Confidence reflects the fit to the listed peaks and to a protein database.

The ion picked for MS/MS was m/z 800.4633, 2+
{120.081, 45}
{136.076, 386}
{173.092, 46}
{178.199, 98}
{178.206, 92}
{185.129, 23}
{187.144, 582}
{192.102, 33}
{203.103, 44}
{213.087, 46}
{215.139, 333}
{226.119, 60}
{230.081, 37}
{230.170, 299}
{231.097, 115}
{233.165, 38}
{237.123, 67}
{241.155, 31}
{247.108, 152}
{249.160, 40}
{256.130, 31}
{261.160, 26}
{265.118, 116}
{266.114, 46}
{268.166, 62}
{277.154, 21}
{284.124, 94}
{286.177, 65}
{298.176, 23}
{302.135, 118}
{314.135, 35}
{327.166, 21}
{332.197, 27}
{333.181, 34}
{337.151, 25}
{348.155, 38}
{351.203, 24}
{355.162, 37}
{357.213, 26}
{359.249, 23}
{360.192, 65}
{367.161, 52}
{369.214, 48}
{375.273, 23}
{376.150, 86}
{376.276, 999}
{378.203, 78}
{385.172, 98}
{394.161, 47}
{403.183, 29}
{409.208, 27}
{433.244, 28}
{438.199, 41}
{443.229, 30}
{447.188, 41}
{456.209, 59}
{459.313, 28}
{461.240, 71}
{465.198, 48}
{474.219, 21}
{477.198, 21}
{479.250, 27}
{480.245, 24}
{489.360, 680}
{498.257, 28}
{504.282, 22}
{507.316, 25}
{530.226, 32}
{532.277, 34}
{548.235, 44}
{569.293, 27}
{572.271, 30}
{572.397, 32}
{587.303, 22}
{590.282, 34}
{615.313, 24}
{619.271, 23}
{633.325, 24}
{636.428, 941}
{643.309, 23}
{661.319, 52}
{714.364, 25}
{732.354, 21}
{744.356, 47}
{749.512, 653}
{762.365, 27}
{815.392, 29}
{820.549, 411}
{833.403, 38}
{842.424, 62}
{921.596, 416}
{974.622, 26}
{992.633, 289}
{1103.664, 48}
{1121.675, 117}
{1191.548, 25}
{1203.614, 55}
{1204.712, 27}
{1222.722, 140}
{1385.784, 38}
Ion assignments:
376.276 y1 +K[TMT6plex]
489.360 y2 +I
636.428 y3 +F
749.512 y4 +L
820.549 y5 +A
921.596 y6 +T
992.633 y7 +A
1121.675 y8 +E
1222.722 y9 +T
1385.784 y10 +Y
215.139 b2 +TL
378.203 b3 +Y
479.250 b4 +T
359.249 y1-NH3
974.622 y7-H2O
1103.664 y8-H2O
1204.712 y9-H2O
360.192 b3-H2O
461.240 b4-H2O
590.282 b5-H2O
661.319 b6-H2O
762.365 b7-H2O
833.403 b8-H2O
187.144 a2
173.092 internal-AT
185.129 internal-AL
203.103 internal-TE-CO
213.087 internal-TE-H2O
231.097 internal-TE
233.165 internal-LF-CO
237.123 internal-YT-CO
247.108 internal-YT-H2O
249.160 internal-LY-CO
261.160 internal-LF
265.118 internal-YT
268.166 internal-TAL-H2O
277.154 internal-LY
284.124 internal-TEA-H2O
286.177 internal-TAL
302.135 internal-TEA
332.197 internal-ALF
357.213 internal-ATAL
376.150 internal-YTE-H2O
394.161 internal-YTE
403.183 internal-TEAT
433.244 internal-TALF
465.198 internal-YTEA
120.081 Imm-F
136.076 Imm-Y
230.170 tag ion
Assignment: TLYTEATALFIK[TMT6plex]
Chance of being right: 0.99
Not ruled out: -
PTMs: a TMT 6/10/11-plex tag on K12
Precursor error: -0.1 ppm
Bonds covered: 10 of 11
Source protein: Acyl-coenzyme A thioesterase THEM4 (Them4, Q3UUI3)
Residues: 211-222
Observed mass: 1598.912 Da
Order not fixed by the main ion series: T1-L2

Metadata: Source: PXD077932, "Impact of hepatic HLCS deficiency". The sample was obtained from Mus musculus. Sample details: run type: fraction series; material: liver; genotype: Hlcs floxed; time: 24 h fasted; tmt mix: eGFP-injected control and iCre-injected Hlcs liver knockout; fraction: 6. Digestion protease: trypsin. Recorded with HCD fragmentation (instrument: Orbitrap Fusion Lumos).